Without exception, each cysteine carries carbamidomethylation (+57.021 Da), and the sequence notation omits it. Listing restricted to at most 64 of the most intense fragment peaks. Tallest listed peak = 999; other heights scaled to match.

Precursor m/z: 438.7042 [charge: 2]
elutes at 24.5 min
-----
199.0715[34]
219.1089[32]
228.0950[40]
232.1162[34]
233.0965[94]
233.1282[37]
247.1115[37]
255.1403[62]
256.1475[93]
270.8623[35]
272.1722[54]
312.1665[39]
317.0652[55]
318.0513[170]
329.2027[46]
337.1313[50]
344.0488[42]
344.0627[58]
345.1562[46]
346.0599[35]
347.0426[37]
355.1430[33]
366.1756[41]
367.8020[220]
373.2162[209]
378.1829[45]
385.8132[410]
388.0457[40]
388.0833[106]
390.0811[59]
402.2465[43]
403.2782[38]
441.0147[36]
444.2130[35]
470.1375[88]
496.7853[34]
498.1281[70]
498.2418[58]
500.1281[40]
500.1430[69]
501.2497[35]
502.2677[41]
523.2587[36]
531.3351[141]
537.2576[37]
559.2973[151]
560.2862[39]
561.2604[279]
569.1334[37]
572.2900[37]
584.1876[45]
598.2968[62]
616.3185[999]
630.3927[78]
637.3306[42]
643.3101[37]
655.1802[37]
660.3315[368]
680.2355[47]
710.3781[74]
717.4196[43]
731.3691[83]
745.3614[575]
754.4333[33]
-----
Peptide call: MEGWTPR
Confidence in the match: 0.99
Close rivals: -
Monoisotopic mass: 875.3960 Da | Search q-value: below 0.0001 | Source protein: Conserved hypothetical membrane protein (CCNA_01289, A0A0H3C7L4) | Residues: 1-7 | Protein's organism: Caulobacter vibrioides | Order not fixed by the main ion series: P6-R7
Ions assigned: 616.3185 [y5], 745.3614 [y6], 373.2162 [y3], 559.2973 [y4], 233.0965 [a2], 272.1722 [y2], 345.1562 [internal-GWT]

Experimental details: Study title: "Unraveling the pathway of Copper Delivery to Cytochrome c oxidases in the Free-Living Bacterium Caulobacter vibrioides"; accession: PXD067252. Derived from Caulobacter vibrioides NA1000. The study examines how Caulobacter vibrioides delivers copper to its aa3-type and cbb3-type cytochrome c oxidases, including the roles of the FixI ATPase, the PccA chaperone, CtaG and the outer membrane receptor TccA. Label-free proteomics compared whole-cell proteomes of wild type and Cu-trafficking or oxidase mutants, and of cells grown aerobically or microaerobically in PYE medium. The sample: strain: NA1000; material: whole cells. Protein digestion was performed with trypsin. These spectra were measured on timsTOF Pro.